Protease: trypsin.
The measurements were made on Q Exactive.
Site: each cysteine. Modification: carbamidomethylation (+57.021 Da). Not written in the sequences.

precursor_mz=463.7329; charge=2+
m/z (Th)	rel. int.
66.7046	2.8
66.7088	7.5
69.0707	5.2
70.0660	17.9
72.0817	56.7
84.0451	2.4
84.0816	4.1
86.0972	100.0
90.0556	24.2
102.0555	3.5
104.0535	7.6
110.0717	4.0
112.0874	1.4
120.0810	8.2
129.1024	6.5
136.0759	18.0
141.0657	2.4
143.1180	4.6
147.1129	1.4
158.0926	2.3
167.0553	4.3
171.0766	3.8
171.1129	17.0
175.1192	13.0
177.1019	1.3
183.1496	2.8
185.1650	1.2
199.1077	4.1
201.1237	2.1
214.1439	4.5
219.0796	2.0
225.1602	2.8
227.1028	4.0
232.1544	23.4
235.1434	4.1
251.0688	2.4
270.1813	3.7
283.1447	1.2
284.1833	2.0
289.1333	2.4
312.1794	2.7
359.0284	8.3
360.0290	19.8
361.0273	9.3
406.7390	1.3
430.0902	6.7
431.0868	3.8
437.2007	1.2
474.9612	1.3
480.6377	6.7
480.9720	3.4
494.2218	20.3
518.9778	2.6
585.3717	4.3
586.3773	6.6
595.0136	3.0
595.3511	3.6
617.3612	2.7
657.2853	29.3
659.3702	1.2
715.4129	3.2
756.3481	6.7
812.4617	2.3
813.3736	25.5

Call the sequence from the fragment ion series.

Given a precursor m/z of 463.7329 and a charge of 2+, the neutral mass equals 925.451 Da.

Reading the y ions from the C-terminus, with water plus a proton (19.018) as the start:
y1 175.1192: +156.1014 = R
y3 437.2007: +262.0815 = a gap consistent with D + F, or D + M(+15.99), or M + M
y4 494.2218: +57.0211 = G
y5 657.2853: +163.0635 = Y
y6 756.3481: +99.0628 = V
y7 813.3736: +57.0255 = G
The whole peptide (MH+) lies 113.08 above the last y ion, matching L/I

We read the b series from the N-terminus, starting from a proton (1.007):
b2 171.1129: +170.1056 = a gap consistent with A + V, or G + L/I
b3 270.1813: +99.0684 = V

From these steps alone: LGVYG{262.0815}R. Mass does not tell L from I, so L stands for either.

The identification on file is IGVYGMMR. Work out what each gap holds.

262.0815: MM, 262.081 by calculation
Peptide mass: 925.451 Da (calculated).

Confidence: 99%
Assigned peaks: imm(V) 72.08, imm(L/I) 86.10, imm(M) 104.05, imm(R-NH3) 112.09, imm(Y) 136.08, a2 143.12, y1-NH3 158.09, b2 171.11, y1 175.12, b3 270.18, y2-NH3 289.13, y3 437.20, y4 494.22, y5 657.29, y6 756.35, y7 813.37